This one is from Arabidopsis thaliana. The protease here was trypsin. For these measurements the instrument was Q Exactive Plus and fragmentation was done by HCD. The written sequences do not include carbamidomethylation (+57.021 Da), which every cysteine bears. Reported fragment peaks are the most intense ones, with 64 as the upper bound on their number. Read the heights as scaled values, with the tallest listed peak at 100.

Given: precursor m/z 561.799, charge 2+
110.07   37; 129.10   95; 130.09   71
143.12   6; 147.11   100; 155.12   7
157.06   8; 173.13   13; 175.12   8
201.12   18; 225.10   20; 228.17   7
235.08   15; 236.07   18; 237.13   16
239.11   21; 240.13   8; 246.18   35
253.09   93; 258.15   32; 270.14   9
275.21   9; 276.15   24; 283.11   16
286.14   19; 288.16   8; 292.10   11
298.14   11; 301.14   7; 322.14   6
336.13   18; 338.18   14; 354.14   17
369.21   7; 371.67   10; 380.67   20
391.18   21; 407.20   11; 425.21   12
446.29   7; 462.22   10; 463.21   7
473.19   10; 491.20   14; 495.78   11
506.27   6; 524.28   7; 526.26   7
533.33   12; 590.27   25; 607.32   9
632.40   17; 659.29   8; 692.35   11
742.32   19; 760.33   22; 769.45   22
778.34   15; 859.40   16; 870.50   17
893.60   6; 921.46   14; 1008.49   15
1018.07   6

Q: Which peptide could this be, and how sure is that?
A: DHTHVSTVVK
Conf.: confident

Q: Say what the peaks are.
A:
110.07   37 [imm. H]; 129.10   95 [y1-H2O]; 130.09   71 [y1-NH3]
143.12   6 [unknown]; 147.11   100 [y1]; 155.12   7 [unknown]
157.06   8 [unknown]; 173.13   13 [internal TV-CO]; 175.12   8 [unknown]
201.12   18 [internal TV]; 225.10   20 [a2]; 228.17   7 [y2-H2O]
235.08   15 [b2-H2O]; 236.07   18 [unknown]; 237.13   16 [internal HV]
239.11   21 [internal HT]; 240.13   8 [unknown]; 246.18   35 [y2]
253.09   93 [b2]; 258.15   32 [unknown]; 270.14   9 [internal VST-H2O]
275.21   9 [unknown]; 276.15   24 [unknown]; 283.11   16 [unknown]
286.14   19 [unknown]; 288.16   8 [internal VST]; 292.10   11 [unknown]
298.14   11 [unknown]; 301.14   7 [unknown]; 322.14   6 [unknown]
336.13   18 [b3-H2O]; 338.18   14 [internal THV]; 354.14   17 [b3]
369.21   7 [unknown]; 371.67   10 [unknown]; 380.67   20 [b7-H2O²⁺]
391.18   21 [unknown]; 407.20   11 [unknown]; 425.21   12 [internal THVS]
446.29   7 [y4]; 462.22   10 [unknown]; 463.21   7 [unknown]
473.19   10 [b4-H2O]; 491.20   14 [b4]; 495.78   11 [unknown]
506.27   6 [unknown]; 524.28   7 [unknown]; 526.26   7 [unknown]
533.33   12 [y5]; 590.27   25 [b5]; 607.32   9 [unknown]
632.40   17 [y6]; 659.29   8 [b6-H2O]; 692.35   11 [unknown]
742.32   19 [unknown]; 760.33   22 [b7-H2O]; 769.45   22 [y7]
778.34   15 [b7]; 859.40   16 [b8-H2O]; 870.50   17 [y8]
893.60   6 [unknown]; 921.46   14 [unknown]; 1008.49   15 [unknown]
1018.07   6 [unknown]